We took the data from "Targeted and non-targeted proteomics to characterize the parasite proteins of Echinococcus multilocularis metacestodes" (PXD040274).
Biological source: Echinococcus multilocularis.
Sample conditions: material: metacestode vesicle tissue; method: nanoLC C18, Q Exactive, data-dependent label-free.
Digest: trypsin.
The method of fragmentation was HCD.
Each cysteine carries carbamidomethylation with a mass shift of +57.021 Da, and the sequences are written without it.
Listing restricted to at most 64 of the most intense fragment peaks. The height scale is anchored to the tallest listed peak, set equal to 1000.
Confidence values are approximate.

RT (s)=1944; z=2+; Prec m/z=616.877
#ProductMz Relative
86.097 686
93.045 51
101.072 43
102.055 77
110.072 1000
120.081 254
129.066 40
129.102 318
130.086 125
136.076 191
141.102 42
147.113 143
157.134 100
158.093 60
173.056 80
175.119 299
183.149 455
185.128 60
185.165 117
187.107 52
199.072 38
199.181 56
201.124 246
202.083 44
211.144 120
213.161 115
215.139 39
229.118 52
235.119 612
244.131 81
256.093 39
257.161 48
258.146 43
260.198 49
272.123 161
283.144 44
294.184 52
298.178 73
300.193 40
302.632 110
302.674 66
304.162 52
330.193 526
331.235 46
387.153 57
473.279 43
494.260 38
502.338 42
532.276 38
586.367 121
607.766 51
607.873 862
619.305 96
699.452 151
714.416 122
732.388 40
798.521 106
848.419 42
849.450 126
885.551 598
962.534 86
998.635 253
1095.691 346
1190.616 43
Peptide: HPISVLLQAVR
Confidence: 0.99
Lower-ranked matches: none
Modified residues: none | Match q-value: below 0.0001 | Taxon: Echinococcus multilocularis
Fragment assignments: immonium H = 110.072; precursor-H2O++ = 607.873; immonium L/I = 86.097; b2 = 235.119; y8 = 885.551; b3-H2O = 330.193; internal-PI-CO = 183.149; y10 = 1095.691; y1 = 175.119; y9 = 998.635; internal-IS = 201.124; y6 = 699.452; y5 = 586.367; internal-PI = 211.144; internal-VL-CO = 185.165; internal-VL = 213.161; y7 = 798.521; internal-PIS = 298.178; y1-NH3 = 158.093; internal-SV = 187.107; y2-NH3 = 257.161; immonium Q = 101.072; y4 = 473.279; internal-ISV = 300.193